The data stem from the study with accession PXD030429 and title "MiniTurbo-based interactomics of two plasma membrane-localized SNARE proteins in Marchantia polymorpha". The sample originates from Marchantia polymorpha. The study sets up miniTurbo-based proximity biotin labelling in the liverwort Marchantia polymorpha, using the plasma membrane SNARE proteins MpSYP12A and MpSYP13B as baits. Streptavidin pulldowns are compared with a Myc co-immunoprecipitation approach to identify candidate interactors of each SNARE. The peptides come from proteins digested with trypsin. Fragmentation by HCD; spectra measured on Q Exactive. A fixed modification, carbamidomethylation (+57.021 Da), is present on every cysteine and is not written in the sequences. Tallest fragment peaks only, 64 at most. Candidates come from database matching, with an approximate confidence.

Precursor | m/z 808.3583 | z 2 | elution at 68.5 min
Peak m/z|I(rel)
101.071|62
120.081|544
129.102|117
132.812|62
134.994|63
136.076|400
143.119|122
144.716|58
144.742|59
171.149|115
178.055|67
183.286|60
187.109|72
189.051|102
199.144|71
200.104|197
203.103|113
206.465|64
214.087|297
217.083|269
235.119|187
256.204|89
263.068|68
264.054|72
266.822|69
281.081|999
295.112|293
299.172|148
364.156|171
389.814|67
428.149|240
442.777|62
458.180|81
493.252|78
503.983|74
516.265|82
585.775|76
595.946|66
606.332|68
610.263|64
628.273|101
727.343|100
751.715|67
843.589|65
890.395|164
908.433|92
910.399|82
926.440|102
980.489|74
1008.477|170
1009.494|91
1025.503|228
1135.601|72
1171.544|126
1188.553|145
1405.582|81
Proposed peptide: QAVPHETYVYFM[Oxidation]D - 99%
Modifications: oxidation on M12
Elemental formula: C74H102N16O23S
Calculated mass: 1614.7024 Da
Mass error: -0.2 ppm
From protein: PCI domain-containing protein (AXG93_1217s1130, A0A176VU50)
Position in protein: 165-177
Specificity: one end was not made by the enzyme
Residues whose order the peaks leave open: Q1-A2, P4-Y8, M12-D13
Marked peaks: 101.071 = a1; 120.081 = Imm-F; 136.076 = Imm-Y; 200.104 = b2; 217.083 = y2-64; 235.119 = internal PH; 263.068 = y2-18; 281.081 = y2; 295.112 = internal FM[Oxidation]; 299.172 = b3; 428.149 = y3; 516.265 = b5-17; 585.775 = b10-18^2; 628.273 = internal PHETY; 727.343 = internal PHETYV; 890.395 = y7-64; 908.433 = b8-18; 926.440 = b8; 1008.477 = b9-17; 1025.503 = b9; 1171.544 = b10-17